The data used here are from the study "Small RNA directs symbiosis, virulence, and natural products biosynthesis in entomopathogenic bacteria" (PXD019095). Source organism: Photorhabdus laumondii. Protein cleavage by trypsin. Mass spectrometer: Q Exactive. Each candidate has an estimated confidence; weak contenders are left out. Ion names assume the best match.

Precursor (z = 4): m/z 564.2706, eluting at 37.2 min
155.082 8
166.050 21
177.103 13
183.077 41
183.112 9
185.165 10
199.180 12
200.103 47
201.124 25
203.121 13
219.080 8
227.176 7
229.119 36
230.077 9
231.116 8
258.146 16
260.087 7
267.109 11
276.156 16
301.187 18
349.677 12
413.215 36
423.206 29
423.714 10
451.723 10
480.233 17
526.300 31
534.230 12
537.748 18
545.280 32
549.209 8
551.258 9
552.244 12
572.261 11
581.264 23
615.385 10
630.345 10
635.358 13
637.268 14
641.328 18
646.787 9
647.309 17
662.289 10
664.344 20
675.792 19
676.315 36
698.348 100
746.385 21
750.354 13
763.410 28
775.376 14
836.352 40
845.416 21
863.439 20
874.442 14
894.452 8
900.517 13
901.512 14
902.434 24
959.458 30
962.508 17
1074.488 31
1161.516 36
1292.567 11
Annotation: 276.156 is y2+ | 413.215 is y3+ | 526.300 is y4+ | 641.328 is y5+ | 698.348 is y6+ | 349.677 is y6++ | 845.416 is y7+ | 902.434 is y8+ | 451.723 is y8++ | 959.458 is y9+ | 480.233 is y9++ | 1074.488 is y10+ | 537.748 is y10++ | 1161.516 is y11+ | 581.264 is y11++ | 1292.567 is y12+ | 646.787 is y12++ | 200.103 is b2+ | 637.268 is b6+ | 750.354 is b7+ | 863.439 is b8+ | 962.508 is b9+ | 258.146 is y2-H2O+ | 572.261 is y11-H2O++ | 183.077 is b2-NH3+ | 423.714 is b8-NH3++ | 199.180 is internal-IL-CO | 201.124 is internal-DI-CO | 203.121 is internal-VM-CO | 219.080 is internal-MS | 227.176 is internal-IL | 229.119 is internal-DI | 230.077 is internal-N[Deamidated]GG | 231.116 is internal-VM | 260.087 is internal-SN[Deamidated]G | 267.109 is internal-HE | 423.206 is internal-GDHI
Call: AQQGDHILVMSN[Deamidated]GGFGDIHEK
Confidence in the match: near certain, 99%
Not ruled out: none found
Explained intensity: 65%; Taxon: Photorhabdus laumondii; Precursor neutral mass: 2253.053 Da; Stretches of unproven order: A1-Q2, Q3-H6, E20-K21